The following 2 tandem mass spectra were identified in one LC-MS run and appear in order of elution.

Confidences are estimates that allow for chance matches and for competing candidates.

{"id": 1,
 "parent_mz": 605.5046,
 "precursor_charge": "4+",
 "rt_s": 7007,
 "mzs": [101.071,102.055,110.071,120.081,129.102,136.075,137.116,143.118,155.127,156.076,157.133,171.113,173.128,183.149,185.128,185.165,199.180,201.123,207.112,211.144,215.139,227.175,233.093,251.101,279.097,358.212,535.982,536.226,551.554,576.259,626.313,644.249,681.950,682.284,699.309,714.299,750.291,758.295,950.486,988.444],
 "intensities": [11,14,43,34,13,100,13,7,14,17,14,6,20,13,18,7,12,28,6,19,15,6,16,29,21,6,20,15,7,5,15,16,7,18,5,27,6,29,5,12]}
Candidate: YDPLFMHPDLSC[Carbamidomethyl]GTHTSSC[Carbamidomethyl]GH, probability 0.90
Observed mass: 2417.989 Da
Stretches of unproven order: Y1-D2, F5-M6, P8-G20
Fragment ions:
110.071,imm H
120.081,imm F
136.075,imm Y
156.076,y1
173.128,internal LS-CO
183.149,internal PL-CO
201.123,internal LS
211.144,internal PL
251.101,a2
279.097,b2
358.212,internal PLF
551.554,y15 3+
626.313,internal PLFMH
644.249,y17 3+
681.950,y18 3+
714.299,y19 3+
758.295,y14 2+

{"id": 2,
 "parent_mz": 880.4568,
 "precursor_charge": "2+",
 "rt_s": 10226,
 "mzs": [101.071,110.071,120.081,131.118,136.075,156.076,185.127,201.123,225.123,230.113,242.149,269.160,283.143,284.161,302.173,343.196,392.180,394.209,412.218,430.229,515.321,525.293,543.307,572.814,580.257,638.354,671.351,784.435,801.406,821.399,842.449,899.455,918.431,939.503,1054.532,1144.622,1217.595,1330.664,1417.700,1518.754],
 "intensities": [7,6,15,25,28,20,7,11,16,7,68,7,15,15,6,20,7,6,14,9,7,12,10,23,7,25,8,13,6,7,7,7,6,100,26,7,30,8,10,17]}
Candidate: LQTSLYDPGFLQQLH, probability 0.99
Observed mass: 1758.899 Da
Stretches of unproven order: L1-Q2, G9-F10, L11-Q13
Fragment ions:
101.071,imm Q
110.071,imm H
120.081,imm F
136.075,imm Y
156.076,y1
201.123,internal SL
225.123,b2-NH3
230.113,internal QT
242.149,b2
269.160,y2
284.161,internal TSL-H2O
302.173,internal TSL
343.196,b3
392.180,internal LYD
412.218,b4-H2O
430.229,b4
515.321,a5
525.293,b5-H2O
543.307,b5
638.354,y5
671.351,internal PGFLQQ
821.399,b7
842.449,y7
939.503,y8
1054.532,y9
1217.595,y10
1330.664,y11
1417.700,y12
1518.754,y13

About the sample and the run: Derived from Homo sapiens. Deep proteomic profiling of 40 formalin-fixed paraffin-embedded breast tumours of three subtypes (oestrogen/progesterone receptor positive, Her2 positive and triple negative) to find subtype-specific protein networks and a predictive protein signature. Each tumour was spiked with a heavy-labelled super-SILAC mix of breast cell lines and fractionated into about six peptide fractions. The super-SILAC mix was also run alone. Sample details: material: breast tumour tissue (FFPE) spiked with super-SILAC mix. Fragmentation | HCD.